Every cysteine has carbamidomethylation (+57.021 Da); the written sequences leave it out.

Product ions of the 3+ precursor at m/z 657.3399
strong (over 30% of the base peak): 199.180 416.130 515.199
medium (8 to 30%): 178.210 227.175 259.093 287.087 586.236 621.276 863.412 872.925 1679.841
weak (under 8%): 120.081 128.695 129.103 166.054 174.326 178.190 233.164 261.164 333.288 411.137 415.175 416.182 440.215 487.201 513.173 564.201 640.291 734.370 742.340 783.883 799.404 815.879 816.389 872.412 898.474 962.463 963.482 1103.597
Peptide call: LILFDYDKVELANM(ox)NR
ID confidence: very likely
Mods: oxidation on M14
Formula: C88H140N22O27S
Precursor error: -0.0 ppm
Bond coverage: 7 of 15
Observed mass: 1968.998 Da
Order not fixed by the main ion series: D5-K8, A12-R16
Peaks accounted for:
- a2, 199.180
- b2, 227.175
- y14-CH4SO, 1679.841
- y7, 863.412
- y5, 621.276
- y8, 962.463
- y6, 734.370
- y8-CH4SO, 898.474
- y12^2, 742.340
- y14^2, 872.412
- y7-CH4SO, 799.404
- imm(F), 120.081
- y13-CH4SO^2, 783.883
- y13^2, 815.879

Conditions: Species in the dataset: Spodoptera frugiperda and Trichoplusia ni. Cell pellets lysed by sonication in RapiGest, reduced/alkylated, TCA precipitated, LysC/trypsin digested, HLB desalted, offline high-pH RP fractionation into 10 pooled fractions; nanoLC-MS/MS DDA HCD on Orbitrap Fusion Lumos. The sample: strain: High Five; material: cells; extract: tryptic peptides, high pH reversed-phase prefractionated; method: MaxQuant Andromeda peak list, HCD FTMS. The protease used was trypsin. Where isotope peaks gave a fragment's charge, it was converted to its singly charged m/z.